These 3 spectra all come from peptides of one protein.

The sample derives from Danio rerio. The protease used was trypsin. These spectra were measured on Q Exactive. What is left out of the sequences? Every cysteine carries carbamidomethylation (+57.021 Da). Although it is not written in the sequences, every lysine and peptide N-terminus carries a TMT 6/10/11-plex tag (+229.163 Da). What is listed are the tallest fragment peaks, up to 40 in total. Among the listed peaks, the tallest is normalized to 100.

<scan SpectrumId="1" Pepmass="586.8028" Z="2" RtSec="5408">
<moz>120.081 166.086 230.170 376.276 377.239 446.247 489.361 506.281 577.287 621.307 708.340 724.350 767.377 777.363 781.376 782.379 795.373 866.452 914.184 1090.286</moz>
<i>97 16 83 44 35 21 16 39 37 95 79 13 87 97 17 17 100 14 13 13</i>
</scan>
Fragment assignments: 166.086 -> y1; 377.239 -> b1; 506.281 -> b2; 621.307 -> b3; 708.340 -> b4; 795.373 -> b5; 777.363 -> b5-H2O; 767.377 -> a5; 120.081 -> imm(F); 230.170 -> tag ion
Peptide: FEDSSVLF
Probability correct: 0.99

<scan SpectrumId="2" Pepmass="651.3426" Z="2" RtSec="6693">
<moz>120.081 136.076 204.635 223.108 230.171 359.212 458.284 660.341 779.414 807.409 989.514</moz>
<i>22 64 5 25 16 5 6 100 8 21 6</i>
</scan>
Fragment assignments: 359.212 -> b1; 458.284 -> b2; 660.341 -> b4; 807.409 -> b5; 989.514 -> b7-H2O; 779.414 -> a5; 120.081 -> imm(F); 136.076 -> imm(Y); 230.171 -> tag ion
Peptide: EVSDFISYL
Probability correct: 0.99

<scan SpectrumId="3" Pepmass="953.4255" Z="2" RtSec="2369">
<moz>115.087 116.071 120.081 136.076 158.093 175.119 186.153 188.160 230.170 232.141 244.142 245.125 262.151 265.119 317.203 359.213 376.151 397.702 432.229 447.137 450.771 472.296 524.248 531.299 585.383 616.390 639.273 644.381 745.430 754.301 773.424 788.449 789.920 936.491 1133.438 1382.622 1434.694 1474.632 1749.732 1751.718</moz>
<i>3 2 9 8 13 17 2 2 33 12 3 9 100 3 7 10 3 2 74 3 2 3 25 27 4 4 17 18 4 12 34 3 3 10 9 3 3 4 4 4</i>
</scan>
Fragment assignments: 175.119 -> y1; 262.151 -> y2; 524.248 -> y4; 639.273 -> y5; 754.301 -> y6; 1133.438 -> y9; 1474.632 -> y12; 317.203 -> b1; 432.229 -> b2; 531.299 -> b3; 644.381 -> b4; 773.424 -> b5; 936.491 -> b6; 1382.622 -> b10; 158.093 -> y1-NH3; 244.142 -> y2-H2O; 245.125 -> y2-NH3; 616.390 -> a4; 745.430 -> a5; 265.119 -> int YT; 447.137 -> int TDDD; 120.081 -> imm(F); 136.076 -> imm(Y); 230.170 -> tag ion
Peptide: SDVLEYTDDDFDSR
Probability correct: 0.99

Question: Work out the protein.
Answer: Protein disulfide-isomerase (pdia3, A0A8M1NXI0).

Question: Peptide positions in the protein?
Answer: SDVLEYTDDDFDSR (18-31), FEDSSVLF (205-212), EVSDFISYL (462-470).

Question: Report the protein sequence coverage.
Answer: In residues: 31 of 494, or 6%.